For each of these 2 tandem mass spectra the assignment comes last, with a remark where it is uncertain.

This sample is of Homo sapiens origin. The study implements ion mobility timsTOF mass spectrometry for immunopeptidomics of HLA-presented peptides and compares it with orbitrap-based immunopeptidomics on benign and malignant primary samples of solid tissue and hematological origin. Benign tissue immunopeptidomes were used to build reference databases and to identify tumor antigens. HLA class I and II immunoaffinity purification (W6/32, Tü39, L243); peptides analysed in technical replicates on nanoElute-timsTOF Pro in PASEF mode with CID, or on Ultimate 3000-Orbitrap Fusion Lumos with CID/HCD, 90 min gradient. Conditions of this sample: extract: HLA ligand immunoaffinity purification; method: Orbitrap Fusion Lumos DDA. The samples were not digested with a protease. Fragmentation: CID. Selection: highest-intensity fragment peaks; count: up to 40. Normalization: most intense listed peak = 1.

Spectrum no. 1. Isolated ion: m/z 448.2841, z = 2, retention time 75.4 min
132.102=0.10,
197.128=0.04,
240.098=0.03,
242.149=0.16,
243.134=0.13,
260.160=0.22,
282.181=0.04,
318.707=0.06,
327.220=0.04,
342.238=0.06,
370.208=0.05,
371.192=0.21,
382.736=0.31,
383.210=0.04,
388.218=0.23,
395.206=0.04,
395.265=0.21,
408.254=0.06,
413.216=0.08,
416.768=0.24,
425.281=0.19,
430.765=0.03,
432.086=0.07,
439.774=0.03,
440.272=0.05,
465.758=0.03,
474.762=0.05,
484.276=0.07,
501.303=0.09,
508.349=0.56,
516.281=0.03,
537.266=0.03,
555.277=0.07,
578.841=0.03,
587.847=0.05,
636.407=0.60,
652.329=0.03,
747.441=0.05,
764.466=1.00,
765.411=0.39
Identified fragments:
ion	m/z
y1 +L	132.102
y2 +Q	260.160
y3 +Q	388.218
y4 +L	501.303
b3 +LPA	282.181
b4 +L	395.265
b5 +L	508.349
b6 +Q	636.407
b7 +Q	764.466
y2-H2O	242.149
y2-NH3	243.134
y3-H2O	370.208
y3-NH3	371.192
y4-NH3	484.276
b7-NH3	747.441
precursor-NH3 2+	439.774
Leading candidate: LPALLQQL
Assignment confidence: 50%
Competing matches: LPALLQQI (50%)

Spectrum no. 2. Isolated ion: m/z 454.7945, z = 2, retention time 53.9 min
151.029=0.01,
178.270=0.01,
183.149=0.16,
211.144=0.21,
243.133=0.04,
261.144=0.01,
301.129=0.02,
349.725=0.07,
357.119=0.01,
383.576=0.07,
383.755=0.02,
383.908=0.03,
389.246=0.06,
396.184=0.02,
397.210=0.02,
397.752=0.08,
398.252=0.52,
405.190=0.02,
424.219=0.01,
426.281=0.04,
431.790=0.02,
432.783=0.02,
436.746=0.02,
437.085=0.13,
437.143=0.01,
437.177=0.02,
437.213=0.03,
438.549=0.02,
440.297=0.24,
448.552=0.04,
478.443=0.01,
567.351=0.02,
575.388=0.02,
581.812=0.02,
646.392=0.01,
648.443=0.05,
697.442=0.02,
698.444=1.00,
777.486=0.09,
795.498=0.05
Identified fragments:
ion	m/z
y2 +EI	261.144
y6	698.444
y6 2+	349.725
y7 +P	795.498
y7 2+	398.252
b2 +LP	211.144
b6	648.443
b7 +E	777.486
b7 2+	389.246
y2-H2O	243.133
y5-H2O	567.351
a2	183.149
Leading candidate: LPIKPVEI
Assignment confidence: 60%
Competing matches: LPPKVLEL (20%); something unlisted (20%)